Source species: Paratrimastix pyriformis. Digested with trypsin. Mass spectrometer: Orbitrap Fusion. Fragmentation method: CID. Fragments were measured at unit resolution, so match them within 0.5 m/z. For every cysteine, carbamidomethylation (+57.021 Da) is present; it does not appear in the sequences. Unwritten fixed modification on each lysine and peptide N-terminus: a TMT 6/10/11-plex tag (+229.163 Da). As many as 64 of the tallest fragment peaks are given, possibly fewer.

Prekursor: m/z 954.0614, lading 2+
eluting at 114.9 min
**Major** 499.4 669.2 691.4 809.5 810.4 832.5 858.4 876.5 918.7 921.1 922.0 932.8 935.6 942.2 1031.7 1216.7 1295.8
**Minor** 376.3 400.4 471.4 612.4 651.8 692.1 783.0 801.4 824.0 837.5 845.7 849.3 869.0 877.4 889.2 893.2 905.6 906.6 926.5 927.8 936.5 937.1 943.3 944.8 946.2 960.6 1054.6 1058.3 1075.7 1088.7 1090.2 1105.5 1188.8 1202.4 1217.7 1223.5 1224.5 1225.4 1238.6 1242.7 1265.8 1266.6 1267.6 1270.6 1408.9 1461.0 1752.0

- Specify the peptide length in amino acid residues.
  The peptide has 14 residues.

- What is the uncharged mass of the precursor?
  That works out to 1906.108 Da: (m/z − 1.00728) × 2.

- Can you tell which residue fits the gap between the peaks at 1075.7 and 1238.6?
  The residue matching the gap of 162.9 is tyrosine (Y), residue mass 163.1.

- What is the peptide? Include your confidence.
  GLVLGYQAGQPFAK (99%)

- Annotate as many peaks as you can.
  y_1 at 376.3; y_4 at 691.4; y_6 at 876.5; y_8 at 1075.7; y_9 at 1238.6; y_10 at 1295.8; y_11 at 1408.9; b_2 at 400.4; b_3 at 499.4; b_4 at 612.4; b_6 at 832.5; b_7 at 960.6; b_8 at 1031.7; b_9 at 1088.7; b_10 at 1216.7; b_12 at 1461.0; y_5-H2O at 801.4; y_6-H2O at 858.4; a_3 at 471.4; y_6 M+1 at 877.4; b_10 M+1 at 1217.7

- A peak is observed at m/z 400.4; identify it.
  Assignment for m/z 400.4: b_2, i.e. the first 2 residues (GL), charge 1+.

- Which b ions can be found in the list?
  b2, b3, b4, b6, b7, b8, b9, b10 and b12.